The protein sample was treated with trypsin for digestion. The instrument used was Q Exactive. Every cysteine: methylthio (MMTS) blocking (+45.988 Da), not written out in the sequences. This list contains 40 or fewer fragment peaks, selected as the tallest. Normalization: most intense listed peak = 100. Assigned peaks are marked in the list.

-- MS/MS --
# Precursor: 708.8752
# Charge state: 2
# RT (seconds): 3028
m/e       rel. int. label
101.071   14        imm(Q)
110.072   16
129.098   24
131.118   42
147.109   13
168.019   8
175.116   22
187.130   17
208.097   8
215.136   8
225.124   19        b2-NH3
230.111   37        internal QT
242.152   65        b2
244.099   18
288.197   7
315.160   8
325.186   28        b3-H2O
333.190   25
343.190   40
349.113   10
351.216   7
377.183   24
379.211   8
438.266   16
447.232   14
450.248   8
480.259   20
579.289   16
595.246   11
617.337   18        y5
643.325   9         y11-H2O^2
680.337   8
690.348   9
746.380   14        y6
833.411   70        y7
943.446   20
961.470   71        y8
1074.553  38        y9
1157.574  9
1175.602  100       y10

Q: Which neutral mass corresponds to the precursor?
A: (m/z − 1.00728) × 2 = 1415.736 Da.

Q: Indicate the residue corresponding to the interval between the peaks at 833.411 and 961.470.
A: The spacing of 128.059 matches glutamine (Q), whose residue mass is 128.059.

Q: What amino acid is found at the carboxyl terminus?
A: R, arginine.

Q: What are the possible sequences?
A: LQTLQSENTNLR (confident)

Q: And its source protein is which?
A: p95 paxillin-kinase linker (Q9Y621), residues 465 to 476 (other genes whose proteins hold it: 5).

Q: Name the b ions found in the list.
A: b2.